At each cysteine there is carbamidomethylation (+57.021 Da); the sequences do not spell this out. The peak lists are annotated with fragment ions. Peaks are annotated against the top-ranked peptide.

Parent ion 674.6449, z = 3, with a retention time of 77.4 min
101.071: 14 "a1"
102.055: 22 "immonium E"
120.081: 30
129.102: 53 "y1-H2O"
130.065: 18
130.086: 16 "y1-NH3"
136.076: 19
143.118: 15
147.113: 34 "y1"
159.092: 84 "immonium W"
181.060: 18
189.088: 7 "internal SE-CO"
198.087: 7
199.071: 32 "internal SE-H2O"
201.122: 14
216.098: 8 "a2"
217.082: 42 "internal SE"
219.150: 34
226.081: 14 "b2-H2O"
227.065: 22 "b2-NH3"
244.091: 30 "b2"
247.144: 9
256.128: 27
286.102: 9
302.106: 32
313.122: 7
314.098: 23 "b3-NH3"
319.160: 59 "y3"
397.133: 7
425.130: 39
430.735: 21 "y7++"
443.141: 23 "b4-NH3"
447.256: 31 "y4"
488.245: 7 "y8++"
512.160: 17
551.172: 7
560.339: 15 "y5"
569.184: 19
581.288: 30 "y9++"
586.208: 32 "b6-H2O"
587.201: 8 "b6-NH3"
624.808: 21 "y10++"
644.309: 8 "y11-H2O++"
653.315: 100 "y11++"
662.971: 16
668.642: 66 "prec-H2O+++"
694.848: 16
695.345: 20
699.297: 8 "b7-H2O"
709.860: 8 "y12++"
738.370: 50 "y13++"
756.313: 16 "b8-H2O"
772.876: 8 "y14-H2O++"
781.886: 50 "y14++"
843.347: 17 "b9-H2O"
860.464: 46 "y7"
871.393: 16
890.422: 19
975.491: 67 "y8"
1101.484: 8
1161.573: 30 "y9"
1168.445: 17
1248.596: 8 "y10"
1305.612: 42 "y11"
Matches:
* QDSESGIGSWDWNLKGDK	99%
Mods: none; Calculated monoisotopic mass: 2020.9126 Da; Backbone bonds with an ion: 13 of 17; Residues the ladder does not order: Q1-D2, S3-E4, W12-N13, G16-D17

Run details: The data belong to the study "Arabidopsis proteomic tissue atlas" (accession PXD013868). The sample was prepared from Arabidopsis thaliana. Experimental condition: strain: Columbia-0; genotype: wild type. Digestion of the proteins employed trypsin. Run on Q Exactive HF, fragmented with HCD.